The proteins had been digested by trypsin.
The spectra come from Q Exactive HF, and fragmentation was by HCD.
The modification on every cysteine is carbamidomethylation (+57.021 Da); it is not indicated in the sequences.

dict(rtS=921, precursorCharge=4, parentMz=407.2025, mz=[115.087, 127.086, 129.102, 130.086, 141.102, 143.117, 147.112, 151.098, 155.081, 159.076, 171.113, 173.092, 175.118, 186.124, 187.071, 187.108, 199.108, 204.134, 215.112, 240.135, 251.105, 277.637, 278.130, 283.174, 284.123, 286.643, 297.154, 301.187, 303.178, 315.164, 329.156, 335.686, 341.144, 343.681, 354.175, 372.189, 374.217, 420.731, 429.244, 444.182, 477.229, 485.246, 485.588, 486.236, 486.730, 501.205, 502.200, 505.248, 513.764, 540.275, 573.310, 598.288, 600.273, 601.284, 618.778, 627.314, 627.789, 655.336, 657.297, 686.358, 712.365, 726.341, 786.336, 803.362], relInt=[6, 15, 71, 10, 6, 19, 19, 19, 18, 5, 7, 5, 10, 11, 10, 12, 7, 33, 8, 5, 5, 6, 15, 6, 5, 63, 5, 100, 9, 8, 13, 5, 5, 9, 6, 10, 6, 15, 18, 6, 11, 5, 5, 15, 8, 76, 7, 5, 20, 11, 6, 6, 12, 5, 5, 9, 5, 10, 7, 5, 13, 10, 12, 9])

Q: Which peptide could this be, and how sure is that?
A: GDRGDVGEKGPEGAPGK [99%]

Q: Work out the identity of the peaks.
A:
y1 147.112
y2 204.134
y3 301.187
y3++ 151.098
y5 429.244
y7 655.336
y8 712.365
y9++ 420.731
y10++ 485.246
y11++ 513.764
b3 329.156
b5 501.205
b5++ 251.105
b6 600.273
b7 657.297
b8 786.336
b10++ 486.236
b13++ 627.789
y1-H2O 129.102
y1-NH3 130.086
y2-H2O 186.124
y2-NH3 187.108
y3-H2O 283.174
y6-H2O 540.275
y11-NH3++ 505.248
b10-H2O++ 477.229
b13-H2O++ 618.778
int(GP-CO) 127.086
int(GP) 155.081
int(GE-CO) 159.076
int(GE) 187.071
int(GPE) 284.123
int(GEK-H2O) 297.154
int(GEK) 315.164
int(GPEG) 341.144
int(GEKG) 372.189
int(DRGD) 444.182

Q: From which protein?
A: Collagen alpha-1(II) chain (COL2A1, P02458), residues 765 to 781.